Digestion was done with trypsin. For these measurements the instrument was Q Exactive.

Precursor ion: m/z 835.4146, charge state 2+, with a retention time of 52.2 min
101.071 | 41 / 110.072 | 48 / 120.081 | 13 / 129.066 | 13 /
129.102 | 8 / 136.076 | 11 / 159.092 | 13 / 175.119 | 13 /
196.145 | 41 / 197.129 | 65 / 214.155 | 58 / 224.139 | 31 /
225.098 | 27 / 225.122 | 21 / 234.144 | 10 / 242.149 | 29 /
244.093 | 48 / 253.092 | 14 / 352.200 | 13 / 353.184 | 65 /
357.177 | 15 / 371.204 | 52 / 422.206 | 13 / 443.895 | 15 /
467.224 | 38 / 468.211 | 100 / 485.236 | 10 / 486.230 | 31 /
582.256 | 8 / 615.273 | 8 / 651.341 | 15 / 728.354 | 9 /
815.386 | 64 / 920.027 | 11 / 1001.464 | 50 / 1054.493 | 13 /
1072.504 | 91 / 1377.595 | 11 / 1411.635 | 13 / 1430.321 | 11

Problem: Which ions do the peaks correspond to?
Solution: y2 +SK = 234.144; y3 +H = 371.204; y4 +D = 486.230; y5 +E = 615.273; y6 +L = 728.354; y7 +S = 815.386; y8 +W = 1001.464; y9 +A = 1072.504; b2 +QL = 242.149; b4 +QD = 485.236; y1-H2O = 129.102; y9-H2O = 1054.493; y12-NH3 = 1411.635; b2-H2O = 224.139; b2-NH3 = 225.122; b3-H2O = 352.200; b3-NH3 = 353.184; b4-H2O = 467.224; b4-NH3 = 468.211; b6-H2O = 651.341; a1 = 101.071; a2 = 214.155; internal HS = 225.098; internal QD = 244.093; internal DH = 253.092; internal LQD = 357.177; imm H = 110.072; imm W = 159.092

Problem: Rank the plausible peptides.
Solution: QLQDIAWSLEDHSK [high, 99%]

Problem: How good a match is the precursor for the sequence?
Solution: We calculate m/z 835.4127, so the error is +2.3 ppm.

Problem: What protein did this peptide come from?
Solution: Pyruvate, phosphate dikinase (FUT82_10535, A0AAE6IU69, Treponema phagedenis), residues 284 to 297 (shared; other genes: 1).